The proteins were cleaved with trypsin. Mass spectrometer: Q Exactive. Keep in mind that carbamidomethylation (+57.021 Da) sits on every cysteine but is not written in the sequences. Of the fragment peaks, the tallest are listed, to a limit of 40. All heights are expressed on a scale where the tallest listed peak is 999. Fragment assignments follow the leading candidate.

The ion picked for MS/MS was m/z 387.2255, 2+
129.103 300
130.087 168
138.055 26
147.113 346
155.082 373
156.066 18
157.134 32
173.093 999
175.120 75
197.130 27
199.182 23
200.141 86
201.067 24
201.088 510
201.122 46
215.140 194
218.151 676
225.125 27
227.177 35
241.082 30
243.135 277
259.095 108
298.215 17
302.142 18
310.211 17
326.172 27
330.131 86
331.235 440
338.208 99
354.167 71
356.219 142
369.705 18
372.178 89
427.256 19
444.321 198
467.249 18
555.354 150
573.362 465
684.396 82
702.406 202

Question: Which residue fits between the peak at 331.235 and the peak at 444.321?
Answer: Observed difference: 113.086. Matching residue: leucine or isoleucine (L/I). Residue mass: 113.084.

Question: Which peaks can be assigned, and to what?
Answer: 147.113 [y1 +K]; 218.151 [y2 +A]; 331.235 [y3 +L]; 444.321 [y4 +I]; 573.362 [y5 +E]; 702.406 [y6 +E]; 201.088 [b2 +AE]; 330.131 [b3 +E]; 129.103 [y1-H2O]; 130.087 [y1-NH3]; 200.141 [y2-H2O]; 201.122 [y2-NH3]; 555.354 [y5-H2O]; 684.396 [y6-H2O]; 173.093 [a2]; 199.182 [internal IL-CO]; 215.140 [internal EI-CO]; 225.125 [internal EI-H2O]; 227.177 [internal IL]; 241.082 [internal EE-H2O]; 243.135 [internal EI]; 259.095 [internal EE]; 298.215 [internal ILA]; 338.208 [internal EIL-H2O]; 354.167 [internal EEI-H2O]; 356.219 [internal EIL]; 372.178 [internal EEI]; 427.256 [internal EILA]

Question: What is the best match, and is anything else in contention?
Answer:
1) AEEILAK | 0.99

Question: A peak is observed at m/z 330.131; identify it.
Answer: Assignment for m/z 330.131: b3, i.e. the first 3 residues (AEE), charge 1+.

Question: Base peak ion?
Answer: The peak at m/z 173.093 is the ion a2, which here means the first 2 residues (AE), charge 1+, minus CO.

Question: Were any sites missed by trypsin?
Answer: Missed cleavages: none.

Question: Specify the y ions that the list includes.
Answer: y1, y2, y3, y4, y5 and y6.